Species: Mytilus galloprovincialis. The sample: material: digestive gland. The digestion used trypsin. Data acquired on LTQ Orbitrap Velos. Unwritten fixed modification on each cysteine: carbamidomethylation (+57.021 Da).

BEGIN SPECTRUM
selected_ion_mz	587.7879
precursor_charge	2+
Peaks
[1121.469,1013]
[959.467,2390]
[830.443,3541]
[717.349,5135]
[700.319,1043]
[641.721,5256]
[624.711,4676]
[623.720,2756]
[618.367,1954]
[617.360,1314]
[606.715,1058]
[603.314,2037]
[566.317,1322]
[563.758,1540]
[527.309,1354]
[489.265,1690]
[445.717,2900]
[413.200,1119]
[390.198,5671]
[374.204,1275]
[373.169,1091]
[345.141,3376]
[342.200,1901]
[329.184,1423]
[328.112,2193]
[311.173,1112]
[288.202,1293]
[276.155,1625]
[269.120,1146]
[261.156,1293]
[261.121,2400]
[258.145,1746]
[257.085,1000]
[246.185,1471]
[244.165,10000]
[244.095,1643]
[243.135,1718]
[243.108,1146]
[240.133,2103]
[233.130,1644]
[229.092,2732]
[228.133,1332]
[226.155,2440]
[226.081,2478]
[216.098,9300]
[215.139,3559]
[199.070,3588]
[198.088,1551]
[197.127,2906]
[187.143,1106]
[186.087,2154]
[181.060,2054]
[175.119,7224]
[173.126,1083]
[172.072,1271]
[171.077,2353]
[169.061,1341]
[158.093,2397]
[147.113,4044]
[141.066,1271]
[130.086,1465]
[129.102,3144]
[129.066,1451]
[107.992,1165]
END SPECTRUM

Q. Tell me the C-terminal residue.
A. Residue: lysine (K).

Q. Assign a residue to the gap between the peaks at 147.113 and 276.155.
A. The gap equals 129.042 and corresponds to glutamate (E), which has a residue mass of 129.043.

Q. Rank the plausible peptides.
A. TNELNNVNEK 0.99

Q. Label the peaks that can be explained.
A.
147.11	y1
276.16	y2
390.20	y3
489.27	y4
603.31	y5
717.35	y6
830.44	y7
959.47	y8
216.10	b2
345.14	b3
129.10	y1-H2O
130.09	y1-NH3
258.15	y2-H2O
373.17	y3-NH3
700.32	y6-NH3
198.09	b2-H2O
199.07	b2-NH3
328.11	b3-NH3

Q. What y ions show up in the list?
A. y1, y2, y3, y4, y5, y6, y7 and y8.